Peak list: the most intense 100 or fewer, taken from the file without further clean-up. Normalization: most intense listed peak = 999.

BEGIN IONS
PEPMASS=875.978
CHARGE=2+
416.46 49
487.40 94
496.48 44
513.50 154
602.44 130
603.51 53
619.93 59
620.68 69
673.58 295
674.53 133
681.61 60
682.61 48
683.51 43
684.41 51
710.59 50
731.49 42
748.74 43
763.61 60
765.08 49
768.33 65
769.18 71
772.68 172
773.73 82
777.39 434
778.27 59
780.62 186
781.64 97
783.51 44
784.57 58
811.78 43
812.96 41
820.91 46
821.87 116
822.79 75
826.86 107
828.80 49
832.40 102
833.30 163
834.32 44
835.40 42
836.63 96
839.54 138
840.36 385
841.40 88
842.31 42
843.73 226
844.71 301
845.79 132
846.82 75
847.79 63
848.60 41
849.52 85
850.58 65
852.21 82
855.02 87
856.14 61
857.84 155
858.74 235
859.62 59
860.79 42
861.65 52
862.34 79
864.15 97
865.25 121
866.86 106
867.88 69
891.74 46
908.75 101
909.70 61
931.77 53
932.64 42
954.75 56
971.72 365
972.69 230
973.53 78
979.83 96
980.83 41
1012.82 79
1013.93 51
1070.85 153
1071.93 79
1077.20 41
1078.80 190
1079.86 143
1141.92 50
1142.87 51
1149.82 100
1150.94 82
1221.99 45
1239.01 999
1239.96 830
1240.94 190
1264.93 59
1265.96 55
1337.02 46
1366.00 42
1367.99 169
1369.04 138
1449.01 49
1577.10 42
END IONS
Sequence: VVGQEPAVQAVADAIQR - near certain
Modifications: none | Elemental formula: C75H127N23O25 | Monoisotopic mass: 1749.9373 Da | Share of listed intensity explained: 57% | Backbone bonds with an ion: 16 of 16 | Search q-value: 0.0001
Peaks accounted for: 1239.01 = y12, 1239.96 = y12 M+1, 777.39 = y15++, 971.72 = y9, 673.58 = y6, 972.69 = y9 M+1, 843.73 = y8, 1078.80 = b11, 780.62 = b8, 772.68 = y7, 1367.99 = y13, 513.50 = b5, 1070.85 = y10, 1079.86 = b11 M+1, 1369.04 = y13 M+1, 674.53 = y6 M+1, 602.44 = y5, 826.86 = y16++, 908.75 = b9, 1149.82 = b12, 781.64 = b8 M+1, 979.83 = b10, 487.40 = y4, 1150.94 = b12 M+1, 773.73 = y7 M+1, 1071.93 = y10 M+1, 909.70 = b9 M+1, 763.61 = b8-NH3, 681.61 = b7, 1264.93 = b13, 954.75 = y9-NH3, 1265.96 = b13 M+1, 603.51 = y5 M+1, 1141.92 = y11, 416.46 = y3, 1449.01 = b15, 891.74 = b9-NH3, 496.48 = b5-NH3, 748.74 = y14++, 1577.10 = b16, 980.83 = b10 M+1

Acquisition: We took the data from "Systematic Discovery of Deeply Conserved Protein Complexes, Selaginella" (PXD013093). The sample derives from Selaginella moellendorffii. Conditions of this sample: run type: fraction series; material: green tissue; extract: native protein extract, size exclusion chromatography; fraction: SEC fraction 20. Protease: trypsin. The instrument in this experiment was Orbitrap Fusion Lumos. Fragment m/z values are accurate only to about 0.5.